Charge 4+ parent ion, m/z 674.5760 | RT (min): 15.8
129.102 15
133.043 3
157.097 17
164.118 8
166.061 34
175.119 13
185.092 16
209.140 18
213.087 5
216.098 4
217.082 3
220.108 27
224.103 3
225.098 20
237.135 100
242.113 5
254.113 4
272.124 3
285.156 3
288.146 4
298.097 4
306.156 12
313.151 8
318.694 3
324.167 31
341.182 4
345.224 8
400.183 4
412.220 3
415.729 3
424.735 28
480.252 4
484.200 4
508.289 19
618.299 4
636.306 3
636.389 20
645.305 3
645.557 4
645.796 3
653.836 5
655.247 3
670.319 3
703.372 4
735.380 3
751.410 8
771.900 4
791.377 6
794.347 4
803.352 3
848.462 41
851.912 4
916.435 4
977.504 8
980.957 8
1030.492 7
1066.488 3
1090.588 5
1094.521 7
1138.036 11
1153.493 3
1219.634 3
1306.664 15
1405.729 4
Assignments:
m/z 175.119: y1 +R
m/z 345.224: y3 +AV
m/z 508.289: y4 +Y
m/z 636.389: y5 +K
m/z 318.694: y5²⁺
m/z 751.410: y6 +D
m/z 848.462: y7 +P
m/z 424.735: y7²⁺
m/z 977.504: y8 +E
m/z 1090.588: y9 +L
m/z 1219.634: y10 +E
m/z 1306.664: y11 +S
m/z 653.836: y11²⁺
m/z 1405.729: y12 +V
m/z 703.372: y12²⁺
m/z 771.900: y13²⁺ +H
m/z 851.912: y14²⁺ +C[+57.0215]
m/z 916.435: y15²⁺ +E
m/z 980.957: y16²⁺ +E
m/z 1030.492: y17²⁺ +V
m/z 1138.036: y20²⁺ +SGA
m/z 791.377: y21³⁺ +P
m/z 237.135: b2 +VH
m/z 324.167: b3 +S
m/z 636.306: b7
m/z 735.380: b8 +V
m/z 1153.493: b11 +EEC[+57.0215]
m/z 803.352: b15²⁺
m/z 415.729: y7-H2O²⁺
m/z 480.252: y8-H2O²⁺
m/z 306.156: b3-H2O
m/z 618.299: b7-H2O
m/z 794.347: b15-H2O²⁺
m/z 209.140: a2
m/z 670.319: prec-NH3⁴⁺
m/z 157.097: internal-SP-CO
m/z 185.092: internal-SP
m/z 213.087: internal-PD
m/z 216.098: internal-SGA
m/z 217.082: internal-SE
m/z 224.103: internal-PSG-H2O
m/z 225.098: internal-HS
m/z 242.113: internal-PSG
m/z 254.113: internal-SPS-H2O
m/z 272.124: internal-SPS
m/z 298.097: internal-C[+57.0215]H
m/z 313.151: internal-PSGA
m/z 341.182: internal-PDK
m/z 412.220: internal-PSGAV
m/z 484.200: internal-C[+57.0215]HVS
m/z 133.043: C(cam) immonium
Match: VHSPSGAVEEC[+57.0215]HVSELEPDKYAVR
Match probability: 99%
PTMs: carbamidomethylation on C11
Precursor error: +1.5 ppm
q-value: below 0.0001
Organism: Homo sapiens
Neutral mass: 2694.275 Da

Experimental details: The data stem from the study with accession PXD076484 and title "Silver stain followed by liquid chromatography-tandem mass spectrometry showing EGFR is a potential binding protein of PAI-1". Organism of origin: Homo sapiens. Conditions of this sample: strain: Panc-1; material: pancreatic ductal adenocarcinoma cells; treatment: pull-down with bait Flag-PAI-1; extract: anti-Flag immunoprecipitate. The protease here was trypsin. Instrument: Q Exactive Plus; fragmentation: HCD.